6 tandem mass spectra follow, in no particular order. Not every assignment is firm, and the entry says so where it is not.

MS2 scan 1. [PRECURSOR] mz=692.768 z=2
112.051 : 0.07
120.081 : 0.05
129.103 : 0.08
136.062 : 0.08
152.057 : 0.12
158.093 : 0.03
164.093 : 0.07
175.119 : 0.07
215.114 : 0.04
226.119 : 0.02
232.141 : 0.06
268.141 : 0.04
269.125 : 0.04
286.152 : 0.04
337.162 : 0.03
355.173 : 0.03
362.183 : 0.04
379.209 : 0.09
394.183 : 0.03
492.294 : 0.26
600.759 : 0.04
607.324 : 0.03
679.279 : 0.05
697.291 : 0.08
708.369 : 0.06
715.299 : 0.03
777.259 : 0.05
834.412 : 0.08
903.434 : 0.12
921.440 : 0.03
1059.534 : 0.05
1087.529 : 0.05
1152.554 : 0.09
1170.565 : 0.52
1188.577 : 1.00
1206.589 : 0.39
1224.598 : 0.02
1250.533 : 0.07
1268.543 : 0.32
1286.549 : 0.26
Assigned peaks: 175.12 y1 +R, 232.14 y2 +G, 379.21 y3 +F, 492.29 y4 +I, 607.32 y5 +D, 708.37 y6 +T, 286.15 b2 +ER, 158.09 y1-NH3, 215.11 y2-NH3, 362.18 y3-NH3, 834.41 y8-H3PO4, 268.14 b2-H2O, 269.13 b2-NH3, 355.17 b3-H3PO4, 120.08 F immonium
Interpretation: ERS(ph)GS(ph)TDIFGR - 0.95
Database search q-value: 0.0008
Measured neutral mass: 1383.521 Da

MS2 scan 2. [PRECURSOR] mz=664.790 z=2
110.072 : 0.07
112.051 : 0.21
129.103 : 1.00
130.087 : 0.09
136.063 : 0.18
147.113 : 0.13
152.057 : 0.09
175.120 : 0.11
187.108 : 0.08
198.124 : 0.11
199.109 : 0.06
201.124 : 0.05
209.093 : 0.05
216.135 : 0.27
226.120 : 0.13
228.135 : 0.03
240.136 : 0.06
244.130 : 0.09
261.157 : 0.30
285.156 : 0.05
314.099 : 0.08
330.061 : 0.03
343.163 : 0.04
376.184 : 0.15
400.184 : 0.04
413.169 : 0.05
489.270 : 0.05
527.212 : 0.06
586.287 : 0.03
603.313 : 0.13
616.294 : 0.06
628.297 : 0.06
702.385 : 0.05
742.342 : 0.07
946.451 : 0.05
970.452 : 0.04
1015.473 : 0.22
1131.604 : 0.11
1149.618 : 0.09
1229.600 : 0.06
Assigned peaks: 147.11 y1 +K, 261.16 y2 +N, 376.18 y3 +D, 489.27 y4 +I, 603.31 y5 +N, 702.39 y6 +V, 946.45 y8 +DE, 216.14 b2 +SK, 129.10 y1-H2O, 130.09 y1-NH3, 244.13 y2-NH3, 586.29 y5-NH3, 1015.47 y9-H3PO4, 198.12 b2-H2O, 199.11 b2-NH3, 285.16 b3-H3PO4, 400.18 b4-H3PO4, 628.30 b6-H3PO4, 742.34 b7-H3PO4, 970.45 b9-H3PO4, 228.14 int. NI, 343.16 int. EVN
Interpretation: SKS(ph)DEVNIDNK - 0.99
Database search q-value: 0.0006
Measured neutral mass: 1327.565 Da

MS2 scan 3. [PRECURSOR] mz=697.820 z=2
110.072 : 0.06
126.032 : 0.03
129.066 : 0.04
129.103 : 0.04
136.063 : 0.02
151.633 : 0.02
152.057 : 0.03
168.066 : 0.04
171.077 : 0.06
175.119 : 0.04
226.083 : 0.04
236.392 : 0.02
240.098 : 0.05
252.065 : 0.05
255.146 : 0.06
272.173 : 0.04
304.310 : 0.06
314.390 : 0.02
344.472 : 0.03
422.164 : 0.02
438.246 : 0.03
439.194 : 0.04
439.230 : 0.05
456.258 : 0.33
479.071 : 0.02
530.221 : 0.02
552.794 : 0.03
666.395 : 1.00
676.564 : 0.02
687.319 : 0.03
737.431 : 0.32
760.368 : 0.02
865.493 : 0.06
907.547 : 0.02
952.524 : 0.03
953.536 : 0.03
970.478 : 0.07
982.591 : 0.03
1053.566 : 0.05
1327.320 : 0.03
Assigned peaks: 175.12 y1 +R, 272.17 y2 +P, 456.26 y4 +PS, 666.40 y6 +PI, 737.43 y7 +A, 865.49 y8 +Q, 952.52 y9 +S, 1053.57 y10 +T, 255.15 y2-NH3, 438.25 y4-H2O, 439.23 y4-NH3, 953.54 y9 iso1
Interpretation: S(ph)SSTSQAPIPSPR - 0.40 or SSS(ph)TSQAPIPSPR - 0.30 or SS(ph)STSQAPIPSPR - 0.25
Positional isomers that this scan does not fully resolve.
Measured neutral mass: 1393.625 Da

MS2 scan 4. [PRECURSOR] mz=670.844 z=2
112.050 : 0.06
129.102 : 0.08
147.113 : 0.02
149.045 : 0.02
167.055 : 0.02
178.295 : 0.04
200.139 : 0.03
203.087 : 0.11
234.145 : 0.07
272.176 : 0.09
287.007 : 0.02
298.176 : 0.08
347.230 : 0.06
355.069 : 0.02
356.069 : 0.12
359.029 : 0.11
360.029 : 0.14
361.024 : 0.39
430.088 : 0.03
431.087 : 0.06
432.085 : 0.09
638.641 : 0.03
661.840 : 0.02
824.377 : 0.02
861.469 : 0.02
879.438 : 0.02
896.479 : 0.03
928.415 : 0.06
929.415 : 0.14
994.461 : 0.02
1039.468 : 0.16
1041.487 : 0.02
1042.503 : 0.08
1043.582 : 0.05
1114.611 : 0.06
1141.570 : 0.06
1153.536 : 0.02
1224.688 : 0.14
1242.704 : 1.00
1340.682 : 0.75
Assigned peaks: 147.11 y1 +K, 234.15 y2 +S, 347.23 y3 +L, 861.47 y8, 200.14 b2 +KA, 879.44 b8, 994.46 b9 +D, 129.10 y1-H2O, 1043.58 y10-H3PO4, 1114.61 y11-H3PO4, 896.48 b9-H3PO4, 661.84 precursor-H2O++, 1340.68 precursor
Interpretation: KAS(ph)LSQALDLSK - 0.85 or KASLS(ph)QALDLSK - 0.05
Positional isomers that this scan does not fully resolve.
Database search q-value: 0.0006
Measured neutral mass: 1339.673 Da

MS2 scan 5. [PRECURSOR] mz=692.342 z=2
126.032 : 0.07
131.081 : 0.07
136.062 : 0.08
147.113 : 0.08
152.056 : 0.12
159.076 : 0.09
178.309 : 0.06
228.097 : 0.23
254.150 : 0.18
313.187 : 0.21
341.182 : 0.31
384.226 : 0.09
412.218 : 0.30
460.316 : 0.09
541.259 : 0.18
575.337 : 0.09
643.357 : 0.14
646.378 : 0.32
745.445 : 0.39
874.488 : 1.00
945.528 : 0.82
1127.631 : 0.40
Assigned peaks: 147.11 y1 +K, 460.32 y4 +SLI, 575.34 y5 +D, 646.38 y6 +A, 745.45 y7 +V, 874.49 y8 +E, 945.53 y9 +A, 159.08 b2 +SA, 1127.63 y11-H3PO4, 228.10 b3-H3PO4, 341.18 b4-H3PO4, 412.22 b5-H3PO4, 541.26 b6-H3PO4, 131.08 a2, 643.36 precursor-H3PO4++
Interpretation: SAS(ph)LAEVADSLIK - 0.98
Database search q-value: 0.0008
Measured neutral mass: 1382.669 Da

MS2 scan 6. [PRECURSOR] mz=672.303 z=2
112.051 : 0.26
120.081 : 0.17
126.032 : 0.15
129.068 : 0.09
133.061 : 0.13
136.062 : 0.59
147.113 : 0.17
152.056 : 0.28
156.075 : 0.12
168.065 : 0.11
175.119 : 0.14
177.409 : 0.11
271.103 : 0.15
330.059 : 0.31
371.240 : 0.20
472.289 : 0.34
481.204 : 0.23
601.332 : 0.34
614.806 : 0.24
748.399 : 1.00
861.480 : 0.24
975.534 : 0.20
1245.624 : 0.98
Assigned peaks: 175.12 y1 +R, 371.24 y3 +PV, 472.29 y4 +T, 601.33 y5 +E, 748.40 y6 +F, 861.48 y7 +L, 975.53 y8 +N, 271.10 b3-H3PO4, 120.08 F immonium
Interpretation: S(ph)NSNLFETPVR - 0.65 or SNS(ph)NLFETPVR - 0.30
Positional isomers that this scan does not fully resolve.
Measured neutral mass: 1342.591 Da

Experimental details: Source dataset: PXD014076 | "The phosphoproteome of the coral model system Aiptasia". Species sampled: Exaiptasia diaphana. Phosphoproteomics of the sea anemone Aiptasia comparing aposymbiotic (symbiont-free) and symbiotic anemones. Urea lysis, FASP trypsin/Lys-C digestion, high pH reversed-phase fractionation, TiO2 phosphopeptide enrichment, nanoLC on C18 with Q Exactive HF (DDA) or Orbitrap Fusion Lumos (DIA). The proteins underwent trypsin digestion. Fragment peaks have been charge-reduced to 1+ wherever their charge could be determined.